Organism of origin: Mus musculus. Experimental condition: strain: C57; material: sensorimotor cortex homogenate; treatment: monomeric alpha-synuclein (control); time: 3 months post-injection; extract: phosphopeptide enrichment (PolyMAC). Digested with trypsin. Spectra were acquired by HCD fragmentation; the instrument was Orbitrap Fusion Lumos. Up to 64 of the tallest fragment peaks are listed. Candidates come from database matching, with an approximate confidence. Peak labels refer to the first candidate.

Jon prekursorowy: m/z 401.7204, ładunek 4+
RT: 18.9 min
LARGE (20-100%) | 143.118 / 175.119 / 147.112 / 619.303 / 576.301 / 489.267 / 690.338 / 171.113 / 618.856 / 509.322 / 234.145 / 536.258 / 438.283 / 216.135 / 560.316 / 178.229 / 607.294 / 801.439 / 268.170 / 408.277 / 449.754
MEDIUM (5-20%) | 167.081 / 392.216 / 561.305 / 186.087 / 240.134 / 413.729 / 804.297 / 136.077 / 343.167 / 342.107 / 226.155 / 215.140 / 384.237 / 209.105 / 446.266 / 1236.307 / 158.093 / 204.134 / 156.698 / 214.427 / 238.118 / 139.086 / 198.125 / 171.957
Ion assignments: 143.12 [a2] | 147.11 [y1] | 171.11 [b2] | 216.14 [y2-H2O] | 226.16 [int(PK)] | 234.15 [y2] | 392.22 [y4] | 449.75 [y9++] | 489.27 [y5] | 509.32 [b10-H3PO4++] | 536.26 [int(VVRT[+79.9663])] | 576.30 [y6] | 618.86 [y12-H3PO4++] | 801.44 [y8]
Top hit: VAVVRT[+79.9663]PPKSPSASK - confident, 99%
Calculated monoisotopic mass: 1602.8495 Da
Precursor mass error: +1.9 ppm
Explained intensity: 46%
Bond coverage: 8 of 14
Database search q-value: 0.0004
Protein: Microtubule-associated protein tau (Mapt, P10637)
Residues: 518-532
Stretches of unproven order: V1-A2, V3-T6, P8-K9, S12-A13